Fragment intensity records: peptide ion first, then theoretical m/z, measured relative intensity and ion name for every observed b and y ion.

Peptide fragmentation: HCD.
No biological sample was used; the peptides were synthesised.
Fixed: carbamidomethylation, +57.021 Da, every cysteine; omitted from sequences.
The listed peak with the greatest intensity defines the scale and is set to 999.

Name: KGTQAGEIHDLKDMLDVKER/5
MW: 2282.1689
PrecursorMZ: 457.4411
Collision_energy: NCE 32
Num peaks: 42
175.12 220 y1
186.12 80 b2
208.12 90 b4++
216.63 90 y3++
243.64 20 b5++
266.17 999 y4++
287.17 110 b3
304.16 330 y2
323.68 70 y5++
378.54 20 y9+++
380.22 50 y6++
415.23 240 b4
416.23 180 y10+++
432.26 500 y3
445.74 130 y7++
461.74 20 b9++
465.24 10 b13+++
486.27 40 b5
500.26 350 y12+++
503.26 200 y8++
519.25 140 b10++
531.32 190 y4
537.96 110 y13+++
543.29 30 b6
567.30 130 y9++
580.97 20 y14+++
584.96 20 b16+++
599.98 200 y15+++
623.66 60 y16+++
623.84 50 y10++
646.35 300 y5
660.68 40 b18+++
672.33 50 b7
681.36 90 y11++
697.36 20 b13++
749.89 90 y12++
759.44 110 y6
785.42 30 b8
806.43 20 y13++
890.48 40 y7
1005.50 50 y8
1133.60 10 y9

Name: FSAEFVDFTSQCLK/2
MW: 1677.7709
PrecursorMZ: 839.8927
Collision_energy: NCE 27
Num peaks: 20
147.11 50 y1
235.11 120 b2
260.20 30 y2
306.14 60 b3
420.23 100 y3
435.19 270 b4
548.29 70 y4
582.26 110 b5
622.80 30 y10++
635.32 190 y5
681.32 70 b6
736.37 270 y6
796.35 40 b7
883.43 320 y7
998.46 999 y8
1097.53 639 y9
1244.60 509 y10
1373.64 160 y11
1444.68 110 y12
1531.71 40 y13

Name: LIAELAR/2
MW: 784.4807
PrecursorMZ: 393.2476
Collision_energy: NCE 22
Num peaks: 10
175.12 10 y1
227.18 260 b2
246.16 20 y2
280.16 10 y5++
298.21 20 b3
336.71 30 y6++
359.24 50 y3
488.28 80 y4
559.32 999 y5
672.40 70 y6

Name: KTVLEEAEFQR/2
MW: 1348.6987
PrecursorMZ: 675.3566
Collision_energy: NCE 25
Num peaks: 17
175.12 187 y1
230.15 312 b2
303.18 83 y2
329.22 239 b3
442.30 271 b4
450.25 218 y3
571.34 187 b5
579.29 167 y4
650.33 458 y5
700.39 187 b6
771.42 83 b7
779.37 625 y6
900.47 114 b8
908.41 999 y7
1021.49 957 y8
1120.56 811 y9
1221.61 729 y10

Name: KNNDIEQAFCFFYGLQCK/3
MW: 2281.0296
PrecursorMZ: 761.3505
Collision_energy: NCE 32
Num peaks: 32
147.11 110 y1
243.15 10 b2
307.14 420 y2
357.19 40 b3
357.67 120 b6++
384.69 70 y6++
421.70 130 b7++
435.20 250 y3
457.22 180 b8++
458.22 80 y7++
472.22 140 b4
530.76 20 b9++
531.76 10 y8++
548.29 170 y4
585.30 210 b5
605.31 939 y5
610.77 50 b10++
611.77 40 y9++
684.31 30 b11++
685.31 20 y10++
714.34 270 b6
768.37 999 y6
842.40 260 b7
913.44 529 b8
915.44 689 y7
1060.51 220 b9
1062.51 509 y8
1220.54 80 b10
1222.54 360 y9
1367.60 60 b11
1369.61 100 y10
1440.64 30 y11

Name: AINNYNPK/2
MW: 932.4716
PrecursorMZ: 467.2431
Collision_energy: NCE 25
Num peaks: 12
147.11 20 y1
185.13 250 b2
244.17 90 y2
299.17 30 b3
358.21 60 y3
375.18 50 y6++
413.21 10 b4
431.72 50 y7++
521.27 80 y4
635.31 140 y5
749.36 999 y6
862.44 10 y7

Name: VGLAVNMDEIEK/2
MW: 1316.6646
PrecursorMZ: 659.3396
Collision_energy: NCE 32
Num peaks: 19
147.11 100 y1
157.10 160 b2
270.18 569 b3
276.16 130 y2
341.22 440 b4
389.24 150 y3
439.70 10 y7++
440.29 50 b5
489.23 20 y8++
518.28 160 y4
524.75 10 y9++
581.29 20 y10++
633.31 240 y5
764.35 260 y6
878.39 999 y7
977.46 759 y8
1048.50 689 y9
1161.58 60 y10
1218.60 210 y11

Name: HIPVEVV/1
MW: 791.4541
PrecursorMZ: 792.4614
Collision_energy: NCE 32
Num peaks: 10
118.09 100 y1
217.15 40 y2
251.15 739 b2
346.20 130 y3
445.27 20 y4
447.27 60 b4
542.32 999 y5
576.31 60 b5
655.40 50 y6
675.38 70 b6

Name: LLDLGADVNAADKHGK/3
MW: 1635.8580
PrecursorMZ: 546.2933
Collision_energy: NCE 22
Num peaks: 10
227.18 180 b2
342.20 100 b3
455.29 30 b4
527.77 10 y10++
563.29 30 y11++
591.80 260 y12++
648.34 120 y13++
648.84 90 b13++
705.85 999 y14++
762.39 140 y15++

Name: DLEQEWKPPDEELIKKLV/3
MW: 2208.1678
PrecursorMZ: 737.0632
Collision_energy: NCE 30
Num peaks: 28
118.09 80 y1
229.12 749 b2
231.17 80 y2
357.27 90 y6++
358.16 300 b3
359.27 230 y3
421.79 50 y7++
486.22 140 b4
486.31 60 y8++
487.36 180 y4
592.35 70 y10++
600.44 110 y5
615.26 260 b5
640.88 999 y11++
704.92 430 y12++
713.53 60 y6
797.96 290 y13++
801.34 70 b6
842.57 40 y7
862.49 320 y14++
926.51 320 y15++
971.61 50 y8
990.01 30 b16++
991.04 280 y16++
1046.55 50 b17++
1086.64 30 y9
1183.69 60 y10
1280.75 340 y11